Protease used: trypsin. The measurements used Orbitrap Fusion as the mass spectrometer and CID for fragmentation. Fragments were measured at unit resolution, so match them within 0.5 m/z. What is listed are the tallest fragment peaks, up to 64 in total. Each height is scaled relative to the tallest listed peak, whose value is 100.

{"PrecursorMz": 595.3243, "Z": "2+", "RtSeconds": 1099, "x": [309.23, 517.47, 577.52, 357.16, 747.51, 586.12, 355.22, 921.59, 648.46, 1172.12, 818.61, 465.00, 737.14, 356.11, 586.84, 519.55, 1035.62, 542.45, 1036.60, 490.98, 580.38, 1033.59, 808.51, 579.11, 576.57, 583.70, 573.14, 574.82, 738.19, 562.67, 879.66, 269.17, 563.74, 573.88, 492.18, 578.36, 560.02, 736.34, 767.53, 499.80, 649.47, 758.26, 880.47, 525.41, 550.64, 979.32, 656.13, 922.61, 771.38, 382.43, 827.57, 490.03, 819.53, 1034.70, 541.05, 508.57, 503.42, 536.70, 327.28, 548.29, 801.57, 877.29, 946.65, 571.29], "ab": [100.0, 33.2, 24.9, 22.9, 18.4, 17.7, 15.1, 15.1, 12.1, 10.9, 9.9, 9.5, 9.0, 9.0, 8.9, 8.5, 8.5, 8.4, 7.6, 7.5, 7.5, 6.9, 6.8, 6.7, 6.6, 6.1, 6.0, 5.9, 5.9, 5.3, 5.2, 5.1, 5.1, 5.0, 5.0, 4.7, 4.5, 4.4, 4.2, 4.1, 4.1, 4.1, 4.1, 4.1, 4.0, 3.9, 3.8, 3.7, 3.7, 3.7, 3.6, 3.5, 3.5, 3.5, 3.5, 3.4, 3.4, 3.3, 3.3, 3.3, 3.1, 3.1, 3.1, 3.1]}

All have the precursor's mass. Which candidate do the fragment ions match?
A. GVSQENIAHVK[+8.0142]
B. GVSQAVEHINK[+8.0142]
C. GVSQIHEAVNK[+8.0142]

Choice B (GVSQAVEHINK[+8.0142]). In terms of matched b and y ions, the counts are 5 for A, 13 for B and 7 for C.

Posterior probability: 99%
What each peak is: y9++ at 517.47, y6 at 747.51, b4-NH3 at 355.22, b9 at 921.59, y5 at 648.46, y7 at 818.61, y8-H2O++ at 465.00, y4 at 519.55, b10 at 1035.62, b6 at 542.45, y9 at 1033.59, b8 at 808.51, y2 at 269.17, y5 M+1 at 649.47, b6-NH3 at 525.41, b9 M+1 at 922.61, y3 at 382.43, y7 M+1 at 819.53, y9 M+1 at 1034.70, y7-NH3 at 801.57, y8 at 946.65